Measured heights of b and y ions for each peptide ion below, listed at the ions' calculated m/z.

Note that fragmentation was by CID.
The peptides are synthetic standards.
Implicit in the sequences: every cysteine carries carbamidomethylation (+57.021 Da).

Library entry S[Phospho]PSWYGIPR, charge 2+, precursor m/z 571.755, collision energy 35
175.119 (9)(y1) 221.642 (2)(y4++) 265.058 (16)(b2) 272.172 (100)(y2) 303.174 (1)(y5++) 352.090 (5)(b3) 385.256 (8)(y3) 396.214 (6)(y6++) 439.730 (18)(y7++) 442.277 (45)(y4)
488.256 (7)(y8++) 538.170 (17)(b4) 605.341 (82)(y5) 701.233 (11)(b5) 758.255 (2)(b6) 791.420 (25)(y6) 871.339 (29)(b7) 878.452 (13)(y7) 968.391 (5)(b8)

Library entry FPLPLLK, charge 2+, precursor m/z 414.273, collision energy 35
147.113 (2)(y1) 245.128 (15)(b2) 260.197 (2)(y2) 292.213 (4)(y5++) 340.739 (100)(y6++) 358.213 (7)(b3) 470.334 (22)(y4) 568.349 (2)(b5) 583.418 (47)(y5) 680.471 (35)(y6)
681.433 (18)(b6)

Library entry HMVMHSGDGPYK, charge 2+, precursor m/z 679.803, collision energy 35
269.107 (55)(b2) 310.176 (5)(y2) 368.175 (24)(b3) 407.229 (4)(y3) 430.698 (3)(y8++) 448.181 (1)(b8++) 464.250 (89)(y4) 476.692 (6)(b9++) 496.219 (7)(y9++) 499.216 (13)(b4)
525.218 (14)(b10++) 545.753 (2)(y10++) 579.277 (5)(y5) 606.750 (32)(b11++) 611.273 (47)(y11++) 636.299 (36)(y6) 723.331 (36)(y7) 780.328 (4)(b7) 860.390 (40)(y8) 895.355 (85)(b8)
952.376 (5)(b9) 991.430 (62)(y9) 1049.429 (1)(b10) 1090.499 (100)(y10) 1212.492 (9)(b11) 1221.539 (13)(y11)

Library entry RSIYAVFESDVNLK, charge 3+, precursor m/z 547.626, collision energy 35
260.197 (4)(y2) 296.166 (3)(b5++) 338.187 (3)(y6++) 345.700 (24)(b6++) 357.224 (3)(b3) 374.240 (13)(y3) 402.709 (9)(y7++) 419.235 (41)(b7++) 473.308 (13)(y4) 476.243 (89)(y8++)
483.756 (37)(b8++) 520.288 (4)(b4) 525.777 (14)(y9++) 527.272 (29)(b9++) 584.785 (13)(b10++) 588.335 (22)(y5) 591.325 (41)(b5) 634.320 (20)(b11++) 675.367 (62)(y6) 690.393 (100)(b6)
691.341 (70)(b12++) 747.883 (25)(b13++) 804.410 (39)(y7) 837.462 (14)(b7) 951.478 (21)(y8) 966.504 (4)(b8)

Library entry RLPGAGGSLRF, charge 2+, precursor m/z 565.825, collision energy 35
270.192 (27)(b2) 305.177 (27)(b7++) 348.693 (7)(b8++) 431.233 (27)(y9++) 483.286 (100)(b10++) 495.304 (13)(b5) 552.325 (13)(b6) 609.347 (13)(b7) 636.346 (7)(y6) 696.379 (27)(b8)
764.405 (7)(y8) 809.463 (33)(b9) 861.458 (87)(y9) 974.542 (33)(y10)

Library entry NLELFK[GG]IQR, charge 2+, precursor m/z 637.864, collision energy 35
228.134 (32)(b2) 303.178 (28)(y2) 357.177 (40)(b3) 403.238 (4)(y5++) 416.262 (45)(y3) 459.780 (4)(y6++) 470.261 (28)(b4) 486.779 (1)(b7++) 524.301 (26)(y7++) 580.843 (41)(y8++)
617.329 (20)(b5) 658.399 (54)(y4) 805.468 (100)(y5) 859.467 (20)(b6) 918.552 (78)(y6) 972.551 (24)(b7) 1047.595 (58)(y7) 1100.610 (28)(b8)